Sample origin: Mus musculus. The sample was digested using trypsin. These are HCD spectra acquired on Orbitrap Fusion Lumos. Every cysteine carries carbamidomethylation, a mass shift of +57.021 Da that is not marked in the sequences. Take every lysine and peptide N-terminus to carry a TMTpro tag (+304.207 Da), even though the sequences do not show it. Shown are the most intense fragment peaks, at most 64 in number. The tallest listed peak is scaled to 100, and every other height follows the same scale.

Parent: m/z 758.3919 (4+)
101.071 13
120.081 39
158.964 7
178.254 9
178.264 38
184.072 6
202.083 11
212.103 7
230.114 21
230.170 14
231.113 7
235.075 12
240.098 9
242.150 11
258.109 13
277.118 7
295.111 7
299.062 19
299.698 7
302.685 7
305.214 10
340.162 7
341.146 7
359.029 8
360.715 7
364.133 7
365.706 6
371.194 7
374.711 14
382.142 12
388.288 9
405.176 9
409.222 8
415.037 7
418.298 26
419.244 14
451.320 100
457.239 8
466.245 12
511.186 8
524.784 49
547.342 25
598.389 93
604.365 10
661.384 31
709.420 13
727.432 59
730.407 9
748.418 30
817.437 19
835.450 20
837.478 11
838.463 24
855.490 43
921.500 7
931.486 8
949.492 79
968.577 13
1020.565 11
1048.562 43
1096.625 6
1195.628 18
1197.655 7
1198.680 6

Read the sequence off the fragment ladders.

The 4+ precursor at m/z 758.3919 corresponds to a neutral mass of 3029.538 Da.

We read the y series from the C-terminus, starting from water plus a proton (19.018):
y1 451.320: +432.302 = K(+304.21)
y2 598.389: +147.069 = F
y3 727.432: +129.043 = E
y4 855.490: +128.058 = Q
y5 968.577: +113.087 = L/I
y6 1096.625: +128.048 = Q
Going from the last y ion to the whole peptide (MH+): 1933.92 = residues left unassigned

Reading the b ions from the N-terminus, with a proton (1.007) as the start:
b1 418.298: +417.291 = L/I with the terminal +304.21
b2 547.342: +129.044 = E
b3 604.365: +57.023 = G
b4 661.384: +57.019 = G
b5 748.418: +87.034 = S
b6 835.450: +87.032 = S
b7 949.492: +114.042 = N
b8 1048.562: +99.070 = V
b9 1195.628: +147.066 = F

Given the precursor mass, the b ion at 1195.628 and the y ion at 1096.625 break bonds that are 739.30 apart: residues left unassigned

These steps get as far as LEGGSSNVF<gap 739.30>QLQEFK, leaving the gaps open. L stands for leucine or isoleucine, which have the same mass.

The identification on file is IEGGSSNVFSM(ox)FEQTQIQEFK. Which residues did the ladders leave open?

- SM(ox)FEQT: calculated 739.285, observed 739.30
Total: 3029.530 Da calculated, 3029.538 Da from the precursor.

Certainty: almost certain, 99%
Peak labels:
ion	m/z
y1	451.320
y2	598.389
y2(2+)	299.698
y3	727.432
y4	855.490
y5	968.577
y6	1096.625
b1	418.298
b2	547.342
b3	604.365
b4	661.384
b5	748.418
b6	835.450
b7	949.492
b8	1048.562
b9	1195.628
y3-18	709.420
y4-18	837.478
y4-17	838.463
y4-18(2+)	419.244
b5-18	730.407
b6-18	817.437
b7-18	931.486
a7	921.500
a8	1020.565
int. SN-18	184.072
int. SN	202.083
int. QT-18	212.103
int. QT	230.114
int. SM(ox)	235.075
int. EQ-18	240.098
int. QI	242.150
int. EQ	258.109
int. FE	277.118
int. M(ox)F	295.111
int. FSM(ox)-18	364.133
int. IQE	371.194
int. FSM(ox)	382.142
int. FEQ	405.176
int. SM(ox)FE	511.186
Imm-Q	101.071
Imm-F	120.081
whole tag	305.214